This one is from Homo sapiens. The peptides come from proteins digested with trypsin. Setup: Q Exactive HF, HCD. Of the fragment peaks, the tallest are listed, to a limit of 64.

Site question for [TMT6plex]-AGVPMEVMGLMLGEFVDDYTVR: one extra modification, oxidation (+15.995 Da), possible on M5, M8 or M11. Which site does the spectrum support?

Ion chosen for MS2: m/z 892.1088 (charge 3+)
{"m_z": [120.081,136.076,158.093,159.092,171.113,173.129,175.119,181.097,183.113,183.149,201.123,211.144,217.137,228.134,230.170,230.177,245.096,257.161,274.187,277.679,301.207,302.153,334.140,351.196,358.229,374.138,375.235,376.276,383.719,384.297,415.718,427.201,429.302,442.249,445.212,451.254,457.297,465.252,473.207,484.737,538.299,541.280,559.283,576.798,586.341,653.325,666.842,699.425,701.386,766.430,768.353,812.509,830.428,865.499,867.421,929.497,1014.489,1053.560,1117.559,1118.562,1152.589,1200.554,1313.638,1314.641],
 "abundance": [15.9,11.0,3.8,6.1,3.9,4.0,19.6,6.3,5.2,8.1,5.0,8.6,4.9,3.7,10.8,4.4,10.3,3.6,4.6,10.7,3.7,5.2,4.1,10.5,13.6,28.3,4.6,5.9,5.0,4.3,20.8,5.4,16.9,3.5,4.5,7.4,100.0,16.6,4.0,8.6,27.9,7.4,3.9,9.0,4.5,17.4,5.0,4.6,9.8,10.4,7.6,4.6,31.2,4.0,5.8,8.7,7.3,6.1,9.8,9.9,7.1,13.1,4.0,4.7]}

Agreement with b5 at 701.386, b6 at 830.428 and b7 at 929.497 is found for M5 but not for M8. Ion evidence (b5 at 701.386, b6 at 830.428 and b9 at 1117.559) fits M5, not M11. The site turns out to be M5: [TMT6plex]-AGVPM[Oxidation]EVMGLMLGEFVDDYTVR.

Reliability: confident
Fragment matches: 175.119 (y1) | 274.187 (y2) | 375.235 (y3) | 538.299 (y4) | 653.325 (y5) | 768.353 (y6) | 867.421 (y7) | 1014.489 (y8) | 1200.554 (y10) | 1313.638 (y11) | 301.207 (b1) | 358.229 (b2) | 457.297 (b3) | 701.386 (b5) | 830.428 (b6) | 929.497 (b7) | 1117.559 (b9) | 158.093 (y1-NH3) | 257.161 (y2-NH3) | 766.430 (b6-CH4SO) | 865.499 (b7-CH4SO) | 1053.560 (b9-CH4SO) | 429.302 (a3) | 171.113 (internal GL) | 173.129 (internal TV-CO) | 183.113 (internal TV-H2O) | 201.123 (internal TV) | 245.096 (internal PM[Oxidation]) | 302.153 (internal MGL) | 334.140 (internal GEF) | 374.138 (internal PM[Oxidation]E) | 473.207 (internal VPM[Oxidation]E) | 120.081 (imm(F)) | 136.076 (imm(Y)) | 230.170 (tag ion) | 1118.562 (b9 iso1) | 1314.641 (y11 iso1)